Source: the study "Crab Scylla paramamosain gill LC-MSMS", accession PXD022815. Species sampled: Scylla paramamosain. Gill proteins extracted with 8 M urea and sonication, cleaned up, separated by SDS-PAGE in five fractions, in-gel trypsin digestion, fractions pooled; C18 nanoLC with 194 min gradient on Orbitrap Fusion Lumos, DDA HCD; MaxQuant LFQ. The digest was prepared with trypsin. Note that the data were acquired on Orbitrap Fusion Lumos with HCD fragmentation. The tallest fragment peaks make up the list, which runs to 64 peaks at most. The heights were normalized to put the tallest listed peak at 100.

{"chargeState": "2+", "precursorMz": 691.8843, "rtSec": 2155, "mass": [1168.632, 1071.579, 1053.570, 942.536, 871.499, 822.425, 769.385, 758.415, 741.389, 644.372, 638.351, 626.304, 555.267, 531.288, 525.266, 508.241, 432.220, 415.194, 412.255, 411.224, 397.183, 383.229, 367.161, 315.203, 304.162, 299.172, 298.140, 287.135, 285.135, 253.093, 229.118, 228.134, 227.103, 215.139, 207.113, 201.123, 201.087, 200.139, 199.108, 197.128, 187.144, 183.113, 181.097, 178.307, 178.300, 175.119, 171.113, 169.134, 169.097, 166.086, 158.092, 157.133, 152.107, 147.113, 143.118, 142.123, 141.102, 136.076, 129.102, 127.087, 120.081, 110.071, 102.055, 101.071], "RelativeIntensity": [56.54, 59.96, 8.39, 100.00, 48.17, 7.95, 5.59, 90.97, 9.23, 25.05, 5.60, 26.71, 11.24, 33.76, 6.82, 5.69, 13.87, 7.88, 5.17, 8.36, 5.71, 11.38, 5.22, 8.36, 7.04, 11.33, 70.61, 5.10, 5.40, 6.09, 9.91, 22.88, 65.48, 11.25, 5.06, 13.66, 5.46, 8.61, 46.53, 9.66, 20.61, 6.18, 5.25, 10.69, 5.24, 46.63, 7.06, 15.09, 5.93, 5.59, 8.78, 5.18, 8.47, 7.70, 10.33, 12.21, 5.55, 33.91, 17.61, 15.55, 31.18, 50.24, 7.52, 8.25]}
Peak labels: 175.119 is y(1); 304.162 is y(2); 432.220 is y(3); 531.288 is y(4); 644.372 is y(5); 758.415 is y(6); 871.499 is y(7); 942.536 is y(8); 1071.579 is y(9); 1168.632 is y(10); 215.139 is b(2); 158.092 is y(1)-NH3; 287.135 is y(2)-NH3; 415.194 is y(3)-NH3; 741.389 is y(6)-NH3; 1053.570 is y(9)-H2O; 197.128 is b(2)-H2O; 187.144 is a(2); 171.113 is int TP-CO; 181.097 is int TP-H2O; 199.108 is int TP; 200.139 is int IN-CO; 201.087 is int EA; 227.103 is int PE; 228.134 is int IN; 298.140 is int PEA; 299.172 is int AIN; 411.224 is int PEAI; 412.255 is int AINI; 525.266 is int PEAIN; 638.351 is int PEAINI; 101.071 is Imm-Q; 102.055 is Imm-E
Suggested sequence: LTPEAINIVQER
Conf.: secure, 99%
Alternatives: nothing close
Mods: none
Elemental formula: C60H103N17O20
Error: -1.8 ppm
Matched intensity: 69%
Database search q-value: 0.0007
From protein: Eukaryotic translation initiation factor 3 subunit H (O3P69_000752, A0AAW0US50)
Position in protein: 156-167
Protein's organism: Scylla paramamosain
Measured neutral mass: 1381.754 Da